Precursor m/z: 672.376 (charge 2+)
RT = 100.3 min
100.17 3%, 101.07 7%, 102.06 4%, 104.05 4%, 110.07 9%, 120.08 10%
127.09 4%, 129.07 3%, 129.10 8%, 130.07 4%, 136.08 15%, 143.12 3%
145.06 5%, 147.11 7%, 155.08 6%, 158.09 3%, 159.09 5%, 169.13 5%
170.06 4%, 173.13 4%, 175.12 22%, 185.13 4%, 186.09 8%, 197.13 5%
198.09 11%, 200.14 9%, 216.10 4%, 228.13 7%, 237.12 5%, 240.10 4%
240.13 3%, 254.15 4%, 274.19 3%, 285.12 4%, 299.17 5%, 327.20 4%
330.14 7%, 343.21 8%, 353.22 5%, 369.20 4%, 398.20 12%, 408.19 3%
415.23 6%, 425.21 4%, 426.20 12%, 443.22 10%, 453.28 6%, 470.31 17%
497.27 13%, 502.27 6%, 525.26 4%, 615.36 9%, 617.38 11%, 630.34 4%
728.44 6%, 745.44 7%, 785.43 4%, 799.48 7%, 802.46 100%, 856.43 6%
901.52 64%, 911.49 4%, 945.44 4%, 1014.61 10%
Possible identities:
1. GSANLVGQFPVVR, probability 0.99
Backbone bonds with an ion: 10 of 12 | Protein: Collagen alpha-3(VI) chain (COL6A3, P12111) | Position in protein: 844-856 | Peptide ends: one end was not made by the enzyme
Labelled peaks:
y1 +R: 175.12
y2 +V: 274.19
y4 +PV: 470.31
y5 +F: 617.38
y6 +Q: 745.44
y7 +G: 802.46
y8 +V: 901.52
y9 +L: 1014.61
b2 +GS: 145.06
b3 +A: 216.10
b4 +N: 330.14
b5 +L: 443.22
y1-NH3: 158.09
y4-NH3: 453.28
y7-NH3: 785.43
b3-H2O: 198.09
b5-H2O: 425.21
b5-NH3: 426.20
b6-NH3: 525.26
b9-H2O: 856.43
a5: 415.23
internal-PV-CO: 169.13
internal-AN: 186.09
internal-PV: 197.13
internal-NL-CO: 200.14
internal-NL: 228.13
internal-ANL: 299.17
internal-NLV: 327.20
imm(Q): 101.07
imm(F): 120.08

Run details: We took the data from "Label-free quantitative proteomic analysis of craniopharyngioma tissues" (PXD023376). In terms of species, the sample is from Homo sapiens. Sample conditions: material: tumor tissue; clinical group: papillary craniopharyngioma. Cleavage enzyme: trypsin. Tandem mass spectra were obtained on Q Exactive Plus by means of HCD fragmentation.